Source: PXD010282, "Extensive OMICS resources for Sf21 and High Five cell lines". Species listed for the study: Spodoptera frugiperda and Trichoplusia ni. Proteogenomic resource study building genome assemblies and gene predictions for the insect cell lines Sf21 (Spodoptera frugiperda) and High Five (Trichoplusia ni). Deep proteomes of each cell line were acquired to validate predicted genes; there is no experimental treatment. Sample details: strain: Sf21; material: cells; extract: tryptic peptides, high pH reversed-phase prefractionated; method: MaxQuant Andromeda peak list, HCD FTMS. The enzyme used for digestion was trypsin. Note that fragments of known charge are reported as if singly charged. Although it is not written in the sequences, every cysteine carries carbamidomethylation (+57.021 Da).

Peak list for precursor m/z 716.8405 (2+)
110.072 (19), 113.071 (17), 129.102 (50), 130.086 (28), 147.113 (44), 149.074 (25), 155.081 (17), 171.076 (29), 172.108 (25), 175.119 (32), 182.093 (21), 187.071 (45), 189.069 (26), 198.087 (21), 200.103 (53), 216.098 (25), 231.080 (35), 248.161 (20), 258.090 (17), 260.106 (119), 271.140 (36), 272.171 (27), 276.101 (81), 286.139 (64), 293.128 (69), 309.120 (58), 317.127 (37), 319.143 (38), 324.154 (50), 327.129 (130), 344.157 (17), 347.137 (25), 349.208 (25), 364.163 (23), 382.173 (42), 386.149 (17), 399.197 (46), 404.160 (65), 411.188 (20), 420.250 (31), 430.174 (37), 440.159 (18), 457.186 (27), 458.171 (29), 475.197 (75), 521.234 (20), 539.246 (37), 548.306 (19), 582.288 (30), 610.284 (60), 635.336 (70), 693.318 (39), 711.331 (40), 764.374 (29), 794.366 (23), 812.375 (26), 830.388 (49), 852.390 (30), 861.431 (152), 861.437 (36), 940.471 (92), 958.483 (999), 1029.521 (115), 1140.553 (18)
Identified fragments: 147.113 [y1+]; 248.161 [y2+]; 349.208 [y3+]; 548.306 [y5+]; 635.336 [y6+]; 764.374 [y7+]; 861.431 [y8+]; 958.483 [y9+]; 1029.521 [y10+]; 276.101 [b3+]; 404.160 [b4+]; 475.197 [b5+]; 129.102 [y1-H2O+]; 130.086 [y1-NH3+]; 940.471 [y9-H2O+]; 1140.553 [y11-NH3+]; 258.090 [b3-H2O+]; 386.149 [b4-H2O+]; 457.186 [b5-H2O+]; 458.171 [b5-NH3+]; 172.108 [int QA-CO]; 189.069 [int GM]; 198.087 [int SQ-H2O]; 200.103 [int QA]; 216.098 [int SQ]; 260.106 [int MQ]; 317.127 [int GMQ]; 324.154 [int PPE]; 411.188 [int PPES]; 539.246 [int PPESQ]; 610.284 [int PPESQA]
Proposed peptide: SGMQAPPESQATTK
Match confidence: very strong, 99%
Monoisotopic mass: 1431.6664 Da; Matched intensity: 67%; Stretches of unproven order: S1-M3, Q10-A11